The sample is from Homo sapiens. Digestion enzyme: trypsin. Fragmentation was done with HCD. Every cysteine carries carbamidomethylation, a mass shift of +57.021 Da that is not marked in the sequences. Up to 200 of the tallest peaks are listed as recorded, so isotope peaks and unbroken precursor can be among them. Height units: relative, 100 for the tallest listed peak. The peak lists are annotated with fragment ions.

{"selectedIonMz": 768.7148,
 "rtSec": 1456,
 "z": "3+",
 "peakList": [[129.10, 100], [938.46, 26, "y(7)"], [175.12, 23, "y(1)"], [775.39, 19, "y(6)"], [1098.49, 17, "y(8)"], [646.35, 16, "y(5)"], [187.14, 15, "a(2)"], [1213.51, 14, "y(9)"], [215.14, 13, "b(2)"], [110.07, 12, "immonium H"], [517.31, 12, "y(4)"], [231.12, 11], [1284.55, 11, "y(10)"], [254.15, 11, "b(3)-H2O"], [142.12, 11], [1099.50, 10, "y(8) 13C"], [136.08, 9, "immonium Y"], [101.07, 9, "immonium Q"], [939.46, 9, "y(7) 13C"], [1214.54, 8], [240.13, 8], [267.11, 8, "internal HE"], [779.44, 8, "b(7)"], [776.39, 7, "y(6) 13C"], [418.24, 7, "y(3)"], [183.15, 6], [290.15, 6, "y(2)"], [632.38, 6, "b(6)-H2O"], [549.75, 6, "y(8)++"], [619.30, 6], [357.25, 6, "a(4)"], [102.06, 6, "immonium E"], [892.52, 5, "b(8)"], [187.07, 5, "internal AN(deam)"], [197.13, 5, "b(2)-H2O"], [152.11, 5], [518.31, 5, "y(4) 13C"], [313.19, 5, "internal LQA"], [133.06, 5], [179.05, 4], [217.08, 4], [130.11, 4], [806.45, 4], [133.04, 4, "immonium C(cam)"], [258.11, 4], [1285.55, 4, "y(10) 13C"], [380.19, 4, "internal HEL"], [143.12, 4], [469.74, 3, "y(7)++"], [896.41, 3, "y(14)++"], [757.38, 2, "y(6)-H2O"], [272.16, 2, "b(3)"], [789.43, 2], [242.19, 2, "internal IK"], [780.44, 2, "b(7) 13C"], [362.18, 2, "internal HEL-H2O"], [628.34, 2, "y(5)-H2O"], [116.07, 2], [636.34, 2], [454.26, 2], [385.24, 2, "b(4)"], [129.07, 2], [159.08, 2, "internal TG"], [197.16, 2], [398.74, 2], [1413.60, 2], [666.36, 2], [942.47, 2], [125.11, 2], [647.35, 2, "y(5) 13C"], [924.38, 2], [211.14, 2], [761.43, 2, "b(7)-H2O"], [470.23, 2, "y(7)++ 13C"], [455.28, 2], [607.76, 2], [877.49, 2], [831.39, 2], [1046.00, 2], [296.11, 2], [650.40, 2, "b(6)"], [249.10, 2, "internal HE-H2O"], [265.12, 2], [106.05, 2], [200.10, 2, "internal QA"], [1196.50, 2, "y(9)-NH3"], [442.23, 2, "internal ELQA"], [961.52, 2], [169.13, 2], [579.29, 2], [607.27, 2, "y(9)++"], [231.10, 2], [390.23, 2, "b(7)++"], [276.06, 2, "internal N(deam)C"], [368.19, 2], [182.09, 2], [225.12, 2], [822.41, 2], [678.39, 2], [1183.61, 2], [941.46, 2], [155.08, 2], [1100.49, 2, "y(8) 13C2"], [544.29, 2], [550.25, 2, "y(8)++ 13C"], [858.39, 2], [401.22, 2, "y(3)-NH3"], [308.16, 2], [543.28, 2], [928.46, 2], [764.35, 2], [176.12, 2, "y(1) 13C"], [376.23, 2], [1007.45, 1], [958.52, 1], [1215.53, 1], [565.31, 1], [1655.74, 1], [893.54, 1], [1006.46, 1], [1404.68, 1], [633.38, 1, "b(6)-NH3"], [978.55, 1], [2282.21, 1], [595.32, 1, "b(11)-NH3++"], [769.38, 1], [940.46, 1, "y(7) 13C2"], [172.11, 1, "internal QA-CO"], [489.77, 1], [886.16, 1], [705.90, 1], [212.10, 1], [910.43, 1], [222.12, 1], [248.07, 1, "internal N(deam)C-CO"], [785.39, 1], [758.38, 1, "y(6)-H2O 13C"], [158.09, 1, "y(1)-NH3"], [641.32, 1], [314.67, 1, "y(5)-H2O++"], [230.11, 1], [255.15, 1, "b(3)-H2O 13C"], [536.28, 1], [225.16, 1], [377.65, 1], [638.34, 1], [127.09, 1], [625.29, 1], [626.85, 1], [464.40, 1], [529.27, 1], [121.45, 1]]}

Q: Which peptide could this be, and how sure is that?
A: LTGIKHELQAN(deam)CYEEVKDR [near certain, 99%]

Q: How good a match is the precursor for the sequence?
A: m/z calculated: 768.7145. Resulting error: +0.4 ppm.

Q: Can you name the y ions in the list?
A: y1, y2, y3, y4, y5, y6, y7, y8, y9, y10 and y14.

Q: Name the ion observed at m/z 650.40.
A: The signal at m/z 650.40 corresponds to b(6), namely the first 6 residues (LTGIKH), charge 1+.